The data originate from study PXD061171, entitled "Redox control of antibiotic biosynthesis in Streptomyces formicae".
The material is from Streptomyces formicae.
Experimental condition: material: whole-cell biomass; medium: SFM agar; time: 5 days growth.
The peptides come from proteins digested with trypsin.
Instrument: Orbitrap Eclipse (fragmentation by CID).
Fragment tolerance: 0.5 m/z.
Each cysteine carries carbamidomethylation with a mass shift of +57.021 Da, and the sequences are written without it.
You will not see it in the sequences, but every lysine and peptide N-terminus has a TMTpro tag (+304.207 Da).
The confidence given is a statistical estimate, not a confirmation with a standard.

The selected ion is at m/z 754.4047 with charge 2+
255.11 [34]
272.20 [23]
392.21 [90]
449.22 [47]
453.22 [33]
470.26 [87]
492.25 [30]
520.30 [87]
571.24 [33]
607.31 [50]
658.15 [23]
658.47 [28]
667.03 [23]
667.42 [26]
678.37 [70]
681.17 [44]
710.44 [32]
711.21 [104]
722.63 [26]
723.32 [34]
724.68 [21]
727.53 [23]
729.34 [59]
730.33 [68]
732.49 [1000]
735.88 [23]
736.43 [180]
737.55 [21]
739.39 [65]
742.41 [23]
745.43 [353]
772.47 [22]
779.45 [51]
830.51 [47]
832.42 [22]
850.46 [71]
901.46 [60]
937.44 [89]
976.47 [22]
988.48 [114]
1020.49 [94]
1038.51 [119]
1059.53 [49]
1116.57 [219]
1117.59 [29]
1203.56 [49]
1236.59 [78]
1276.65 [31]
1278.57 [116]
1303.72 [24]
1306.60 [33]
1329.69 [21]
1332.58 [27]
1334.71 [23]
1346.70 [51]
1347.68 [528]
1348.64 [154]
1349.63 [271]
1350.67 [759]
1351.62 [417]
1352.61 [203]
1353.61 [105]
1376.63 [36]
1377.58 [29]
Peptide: SGASATASTPTPR
Est. probability: 99%
Competing matches: none found
Modifications: only the fixed ones | Molecular formula: C56[13C]7H107N17[15N]2O23 | Theoretical neutral mass: 1506.7963 Da | Mass error: -0.9 ppm | Intensity explained: 30% | Backbone bonds with an ion: 10 of 12 | Source protein: Putative RNA polymerase sigma factor (KY5_4536c, A0A291QDJ5) | Location: 72-84 | Precursor neutral mass: 1506.795 Da | Residues the ladder does not order: P10-T11, P12-R13
Fragment annotation: 745.43 prec-18^2, 1116.57 y12, 1038.51 b9, 988.48 y10, 1020.49 b9-18, 392.21 b1, 937.44 b8, 470.26 y4, 520.30 b3, 1236.59 b11, 850.46 b7, 678.37 b5, 901.46 y9, 729.34 y7, 779.45 b6, 607.31 b4, 1059.53 y11, 449.22 b2, 830.51 y8, 255.11 y2-17, 453.22 y4-17, 571.24 y5, 492.25 a3, 658.47 y6, 272.20 y2, 832.42 b7-18